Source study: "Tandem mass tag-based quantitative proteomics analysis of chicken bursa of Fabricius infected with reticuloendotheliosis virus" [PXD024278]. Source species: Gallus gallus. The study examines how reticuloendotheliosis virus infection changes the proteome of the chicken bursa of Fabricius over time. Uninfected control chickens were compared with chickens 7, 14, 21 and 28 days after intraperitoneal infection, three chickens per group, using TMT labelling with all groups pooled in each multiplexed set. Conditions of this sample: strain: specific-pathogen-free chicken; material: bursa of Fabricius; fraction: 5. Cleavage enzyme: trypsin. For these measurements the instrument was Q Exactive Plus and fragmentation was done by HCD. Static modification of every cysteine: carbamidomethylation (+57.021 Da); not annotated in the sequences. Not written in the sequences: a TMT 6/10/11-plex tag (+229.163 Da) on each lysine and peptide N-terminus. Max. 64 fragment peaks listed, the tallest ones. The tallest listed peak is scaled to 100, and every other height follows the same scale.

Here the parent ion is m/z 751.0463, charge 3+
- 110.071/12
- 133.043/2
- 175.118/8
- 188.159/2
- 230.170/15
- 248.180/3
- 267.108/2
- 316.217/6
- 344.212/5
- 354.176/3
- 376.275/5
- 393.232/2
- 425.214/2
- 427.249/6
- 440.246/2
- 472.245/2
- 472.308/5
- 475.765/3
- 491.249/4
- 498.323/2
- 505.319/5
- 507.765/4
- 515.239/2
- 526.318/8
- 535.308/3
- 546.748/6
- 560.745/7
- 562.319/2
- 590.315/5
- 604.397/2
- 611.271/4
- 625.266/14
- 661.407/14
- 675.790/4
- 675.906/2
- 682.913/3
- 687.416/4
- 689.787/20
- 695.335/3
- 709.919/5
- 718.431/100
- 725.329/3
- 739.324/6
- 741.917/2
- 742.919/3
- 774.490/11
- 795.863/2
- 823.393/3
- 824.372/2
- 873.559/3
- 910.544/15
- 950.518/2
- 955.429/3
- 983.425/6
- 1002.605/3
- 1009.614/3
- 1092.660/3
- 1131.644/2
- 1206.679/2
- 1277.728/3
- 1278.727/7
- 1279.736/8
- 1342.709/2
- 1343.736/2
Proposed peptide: YAACQCHEEVLGVEK
Match confidence: confident, 99%
Modifications: only the fixed ones
Elemental formula: C91[13C]8H157N23[15N]2O30S2
Mass error: -0.4 ppm
Cleavages seen: 13 of 14
From protein: 18S rRNA aminocarboxypropyltransferase (TSR3, A0A8V0ZE90)
Protein's organism: Gallus gallus
Observed mass: 2250.117 Da
Peak assignments: 376.275 -> y1, 505.319 -> y2, 661.407 -> y4, 774.490 -> y5, 873.559 -> y6, 1002.605 -> y7, 1131.644 -> y8, 393.232 -> b1, 535.308 -> b3, 695.335 -> b4, 823.393 -> b5, 983.425 -> b6, 560.745 -> b7^2, 625.266 -> b8^2, 689.787 -> b9^2, 739.324 -> b10^2, 795.863 -> b11^2, 824.372 -> b12^2, 955.429 -> a6, 110.071 -> Imm-H, 133.043 -> Imm-C(cam), 230.170 -> cleaved tag